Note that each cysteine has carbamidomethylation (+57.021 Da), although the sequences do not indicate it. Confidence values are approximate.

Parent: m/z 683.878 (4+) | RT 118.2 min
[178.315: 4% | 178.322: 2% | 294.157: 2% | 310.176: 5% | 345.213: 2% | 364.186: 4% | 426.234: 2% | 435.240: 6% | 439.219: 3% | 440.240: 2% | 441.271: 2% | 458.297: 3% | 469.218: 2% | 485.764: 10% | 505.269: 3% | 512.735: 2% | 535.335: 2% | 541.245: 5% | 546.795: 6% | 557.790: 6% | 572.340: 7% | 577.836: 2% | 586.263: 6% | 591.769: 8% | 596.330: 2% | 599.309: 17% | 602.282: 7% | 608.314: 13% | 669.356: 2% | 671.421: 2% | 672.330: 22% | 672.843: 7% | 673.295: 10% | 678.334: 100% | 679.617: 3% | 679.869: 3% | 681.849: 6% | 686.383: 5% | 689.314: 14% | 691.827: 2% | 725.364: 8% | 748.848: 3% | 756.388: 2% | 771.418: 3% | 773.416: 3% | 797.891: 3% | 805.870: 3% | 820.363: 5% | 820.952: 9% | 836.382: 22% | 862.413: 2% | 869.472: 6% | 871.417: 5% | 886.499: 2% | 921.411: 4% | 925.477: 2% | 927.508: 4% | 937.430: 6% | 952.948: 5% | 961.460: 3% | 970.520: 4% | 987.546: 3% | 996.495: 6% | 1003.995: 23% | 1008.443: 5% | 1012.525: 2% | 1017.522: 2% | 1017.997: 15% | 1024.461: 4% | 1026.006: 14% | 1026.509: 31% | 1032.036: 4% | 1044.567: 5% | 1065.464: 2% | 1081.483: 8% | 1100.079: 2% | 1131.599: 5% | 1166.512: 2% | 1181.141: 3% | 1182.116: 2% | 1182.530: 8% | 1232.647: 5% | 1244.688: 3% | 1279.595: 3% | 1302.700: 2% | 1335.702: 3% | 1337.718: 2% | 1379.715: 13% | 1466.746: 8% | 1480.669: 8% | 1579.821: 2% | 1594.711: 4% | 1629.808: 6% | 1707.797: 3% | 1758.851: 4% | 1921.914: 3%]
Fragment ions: b7(2+) at 440.240, c4 at 535.335, b9(2+) at 546.795, z10(2+) at 577.836, b10(2+) at 596.330, z6 at 671.421, precursor-17(4+) at 679.617, precursor-17(4+)+i at 679.869, y14(2+) at 771.418, y15(2+) at 820.952, y17(2+) at 927.508, c18(2+) at 1032.036, z20(2+) at 1100.079, c22(2+) at 1244.688, c14 at 1579.821
Top candidate: RVVYDFVNVVNGEANLQQALIKDK
Conf.: 0.90
Modified residues: none | Molecular formula: C122H198N34O37 | Share of listed intensity explained: 8% | Bond coverage: 7 of 23 | Neutral mass: 2731.483 Da

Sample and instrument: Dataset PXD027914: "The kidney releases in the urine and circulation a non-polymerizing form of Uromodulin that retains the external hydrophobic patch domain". Sample details: organism: Homo sapiens; method: Orbitrap Fusion Lumos, trypsin digest, EThcD. Protease for the digest: trypsin. Fragmentation technique: EThcD.